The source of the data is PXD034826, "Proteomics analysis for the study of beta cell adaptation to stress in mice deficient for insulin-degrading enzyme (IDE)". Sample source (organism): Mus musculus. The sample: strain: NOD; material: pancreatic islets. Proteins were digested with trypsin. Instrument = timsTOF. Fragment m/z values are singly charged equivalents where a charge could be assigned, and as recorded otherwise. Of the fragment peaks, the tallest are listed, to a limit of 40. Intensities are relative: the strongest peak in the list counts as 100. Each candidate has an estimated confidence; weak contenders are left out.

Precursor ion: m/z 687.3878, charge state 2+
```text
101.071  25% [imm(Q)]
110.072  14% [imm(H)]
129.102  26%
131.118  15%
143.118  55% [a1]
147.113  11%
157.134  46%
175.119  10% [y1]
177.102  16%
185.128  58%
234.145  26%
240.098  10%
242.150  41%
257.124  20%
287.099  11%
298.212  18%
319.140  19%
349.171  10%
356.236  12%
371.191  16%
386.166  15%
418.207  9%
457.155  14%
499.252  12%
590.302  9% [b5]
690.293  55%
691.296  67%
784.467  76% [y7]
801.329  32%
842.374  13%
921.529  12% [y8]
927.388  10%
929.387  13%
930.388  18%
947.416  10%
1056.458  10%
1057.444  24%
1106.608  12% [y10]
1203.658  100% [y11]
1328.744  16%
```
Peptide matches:
  [+57.0215]-LPANHPLLTGQR - 40%
  other - 60%
Precursor neutral mass: 1372.761 Da